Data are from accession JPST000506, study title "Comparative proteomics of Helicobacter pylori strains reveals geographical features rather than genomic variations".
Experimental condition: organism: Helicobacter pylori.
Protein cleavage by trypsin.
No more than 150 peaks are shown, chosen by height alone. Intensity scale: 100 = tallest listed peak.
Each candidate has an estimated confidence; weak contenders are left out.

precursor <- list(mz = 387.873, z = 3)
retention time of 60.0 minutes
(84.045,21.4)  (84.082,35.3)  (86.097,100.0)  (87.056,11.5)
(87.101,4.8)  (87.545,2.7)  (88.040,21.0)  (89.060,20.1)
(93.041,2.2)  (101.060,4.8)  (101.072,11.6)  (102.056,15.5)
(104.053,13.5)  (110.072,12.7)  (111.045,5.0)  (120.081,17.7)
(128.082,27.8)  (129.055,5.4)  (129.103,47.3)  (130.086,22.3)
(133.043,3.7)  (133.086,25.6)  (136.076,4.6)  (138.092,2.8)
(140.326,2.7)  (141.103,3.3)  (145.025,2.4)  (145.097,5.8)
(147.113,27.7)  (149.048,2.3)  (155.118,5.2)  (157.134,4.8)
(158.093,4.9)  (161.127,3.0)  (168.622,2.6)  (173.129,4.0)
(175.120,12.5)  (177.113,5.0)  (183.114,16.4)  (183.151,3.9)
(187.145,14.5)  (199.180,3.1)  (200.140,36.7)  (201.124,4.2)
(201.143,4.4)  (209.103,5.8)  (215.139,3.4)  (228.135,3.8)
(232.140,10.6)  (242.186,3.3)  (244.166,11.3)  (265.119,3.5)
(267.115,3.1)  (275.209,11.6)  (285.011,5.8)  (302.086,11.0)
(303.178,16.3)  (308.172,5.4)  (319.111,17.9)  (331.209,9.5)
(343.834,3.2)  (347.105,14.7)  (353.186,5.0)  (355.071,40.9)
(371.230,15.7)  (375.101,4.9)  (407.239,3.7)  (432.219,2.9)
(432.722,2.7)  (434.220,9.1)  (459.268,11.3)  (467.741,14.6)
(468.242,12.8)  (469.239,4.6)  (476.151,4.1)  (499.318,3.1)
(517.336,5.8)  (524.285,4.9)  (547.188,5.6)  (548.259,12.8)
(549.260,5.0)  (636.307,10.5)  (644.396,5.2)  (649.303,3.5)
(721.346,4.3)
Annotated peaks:
- 86.097: Imm-L/I
- 87.056: Imm-N
- 87.101: Imm-L/I M+1
- 101.072: a2
- 104.053: Imm-M
- 158.093: y1-NH3
- 175.120: y1
- 200.140: a3
- 201.143: a3 M+1
- 209.103: y4-NH3²⁺
- 228.135: b3
- 232.140: y2
- 303.178: y3
- 434.220: y4
- 467.741: y9²⁺
- 468.242: y9²⁺ M+1
- 548.259: y5
- 549.260: y5 M+1
- 649.303: y6
Plausible peptides:
- GAVTIATNMAGR (99%)
Matched intensity: 31%
Cleavages seen: 7 of 11
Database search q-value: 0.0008
Protein: Protein translocase subunit SecA (secA, O25475)
Position in protein: 487-498
Precursor neutral mass: 1160.597 Da
Order not fixed by the main ion series: G1-V3, T4-A6